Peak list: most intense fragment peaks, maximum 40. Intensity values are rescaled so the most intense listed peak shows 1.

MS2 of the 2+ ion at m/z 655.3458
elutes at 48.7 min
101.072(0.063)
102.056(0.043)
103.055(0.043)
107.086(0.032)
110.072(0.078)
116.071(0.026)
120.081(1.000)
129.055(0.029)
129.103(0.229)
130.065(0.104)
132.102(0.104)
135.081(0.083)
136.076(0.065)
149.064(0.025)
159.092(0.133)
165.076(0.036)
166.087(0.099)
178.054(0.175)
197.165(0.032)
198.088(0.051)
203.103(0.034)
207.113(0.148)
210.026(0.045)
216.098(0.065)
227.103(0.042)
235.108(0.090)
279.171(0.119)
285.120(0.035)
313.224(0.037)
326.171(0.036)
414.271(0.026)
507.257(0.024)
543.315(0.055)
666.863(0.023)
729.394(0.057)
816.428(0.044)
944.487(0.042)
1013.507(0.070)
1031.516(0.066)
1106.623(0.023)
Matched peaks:
immonium Q 101.072
immonium E 102.056
immonium F 120.081
y1+ 132.102
immonium W 159.092
internal SQ-H2O 198.088
internal SF-CO 207.113
internal SQ 216.098
internal SF 235.108
y2+ 279.171
b3+ 313.224
b4+ 414.271
b9-H2O++ 507.257
b5+ 543.315
b6+ 729.394
b7+ 816.428
b8+ 944.487
b9-H2O+ 1013.507
b9+ 1031.516
Proposed sequence: KALTEWSQSFL
Probability correct: 0.99
PTMs: none
Error: +4.3 ppm
Bond coverage: 8 of 10
Source protein: Barrier-to-autointegration factor-like protein (A0A1I8IR36)
Location: 79-89
Taxon: Macrostomum lignano
Precursor neutral mass: 1308.677 Da

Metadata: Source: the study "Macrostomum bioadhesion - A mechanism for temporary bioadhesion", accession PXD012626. Source organism: Macrostomum lignano. Conditions of this sample: strain: DV1; material: tail tissue; extract: deglycosylated. The sample was digested using Lys-N. Spectra were acquired by HCD fragmentation; the instrument was Q Exactive.